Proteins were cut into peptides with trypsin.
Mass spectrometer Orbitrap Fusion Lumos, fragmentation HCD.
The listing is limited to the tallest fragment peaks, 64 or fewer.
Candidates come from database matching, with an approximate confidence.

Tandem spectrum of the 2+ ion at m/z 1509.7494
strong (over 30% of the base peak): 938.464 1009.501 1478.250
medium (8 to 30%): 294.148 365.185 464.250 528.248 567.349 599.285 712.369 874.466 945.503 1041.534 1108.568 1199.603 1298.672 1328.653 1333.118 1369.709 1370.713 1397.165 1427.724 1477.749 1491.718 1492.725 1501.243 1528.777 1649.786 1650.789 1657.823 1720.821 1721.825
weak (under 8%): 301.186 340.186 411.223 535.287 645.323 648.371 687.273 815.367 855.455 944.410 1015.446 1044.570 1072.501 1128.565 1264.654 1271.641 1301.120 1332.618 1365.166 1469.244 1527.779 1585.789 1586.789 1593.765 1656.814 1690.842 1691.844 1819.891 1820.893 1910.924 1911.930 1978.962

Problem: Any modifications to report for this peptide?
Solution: Yes. Modification entry: oxidation on M27.

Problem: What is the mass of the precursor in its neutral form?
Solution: The value is 3017.484 Da, the product of (m/z − 1.00728) and 2.

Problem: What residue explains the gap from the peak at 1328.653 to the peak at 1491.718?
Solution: A difference of 163.065 is observed; it matches tyrosine (Y), residue mass 163.063.

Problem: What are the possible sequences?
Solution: LLKPDSSNWSAVAGTYGYVAPELAYAM[+15.9949]K (prob. 0.99)

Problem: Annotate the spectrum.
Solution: 294.148 y2, 301.186 y3-CH4SO, 340.186 int. PEL, 365.185 y3, 411.223 int. APEL, 464.250 y4-CH4SO, 528.248 y4, 535.287 y5-CH4SO, 567.349 b5, 599.285 y5, 645.323 int. PELAYA, 648.371 y6-CH4SO, 687.273 int. PDSSNW, 712.369 y6, 855.455 b8, 874.466 y8-CH4SO, 938.464 y8, 945.503 y9-CH4SO, 1009.501 y9, 1041.534 b9, 1044.570 y10-CH4SO, 1108.568 y10, 1128.565 b10, 1199.603 b11, 1264.654 y12-CH4SO, 1271.641 y11, 1298.672 b12, 1328.653 y12, 1332.618 y25^2, 1369.709 b13, 1370.713 b13 M+1, 1427.724 y13-CH4SO, 1477.749 prec-CH4SO^2, 1491.718 y13, 1492.725 y13 M+1, 1501.243 prec-NH3^2, 1527.779 b15, 1528.777 b15 M+1, 1585.789 y15-CH4SO, 1586.789 y15-CH4SO M+1, 1649.786 y15, 1650.789 y15 M+1, 1656.814 y16-CH4SO, 1657.823 y16-CH4SO M+1, 1690.842 b16, 1691.844 b16 M+1, 1720.821 y16, 1721.825 y16 M+1, 1819.891 y17, 1820.893 y17 M+1, 1910.924 b18, 1911.930 b18 M+1

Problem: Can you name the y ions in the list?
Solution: y2, y3, y4, y5, y6, y8, y9, y10, y11, y12, y13, y15, y16, y17 and y25.

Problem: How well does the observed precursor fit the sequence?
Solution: The calculated m/z is 1509.7495, so the error is -0.1 ppm.

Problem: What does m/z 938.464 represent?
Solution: The signal at m/z 938.464 is annotated y8: the last 8 residues (PELAYAMK), charge 1+.